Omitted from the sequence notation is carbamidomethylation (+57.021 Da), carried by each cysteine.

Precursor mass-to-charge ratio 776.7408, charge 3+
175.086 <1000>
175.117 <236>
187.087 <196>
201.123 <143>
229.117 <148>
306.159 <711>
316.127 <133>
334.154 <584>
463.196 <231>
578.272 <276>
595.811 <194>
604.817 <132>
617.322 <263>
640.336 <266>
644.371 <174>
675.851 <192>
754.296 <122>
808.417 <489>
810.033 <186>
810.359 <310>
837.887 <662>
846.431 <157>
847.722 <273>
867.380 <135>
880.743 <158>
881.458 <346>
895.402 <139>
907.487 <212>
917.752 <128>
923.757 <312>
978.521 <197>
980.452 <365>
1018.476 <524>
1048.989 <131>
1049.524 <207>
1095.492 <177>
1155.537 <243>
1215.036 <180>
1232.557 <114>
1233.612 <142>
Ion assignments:
595.81: b11-H2O(2+)
604.82: b11(2+)
640.34: b12(2+)
675.85: b13(2+)
808.42: y8
907.49: y9
First choice: RLAPITNDPTEAAAVGAVEASFK, 0.90
Modifications: none
Precursor mass error: -5.0 ppm
Matched intensity: 14%
Precursor neutral mass: 2327.201 Da
Probable co-eluting peptide: FWEVISDEHGIDPTGTYHGDSDLQLDR (4+), giving y1 175.12, b2 334.15, b3 463.20, y5 644.37, y7 846.43, y9 1018.48, y10 1155.54

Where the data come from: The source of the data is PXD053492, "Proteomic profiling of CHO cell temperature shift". Origin (species): Cricetulus griseus. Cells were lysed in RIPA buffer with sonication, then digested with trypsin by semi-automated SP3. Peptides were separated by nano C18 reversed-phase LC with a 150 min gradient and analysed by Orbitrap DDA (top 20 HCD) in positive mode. Experimental condition: strain: CHO-K1 (monoclonal antibody producing); material: cells; medium: SFM-II; treatment: temperature shift to 31 °C. The protease here was trypsin. Recorded with HCD fragmentation (instrument: Orbitrap Eclipse).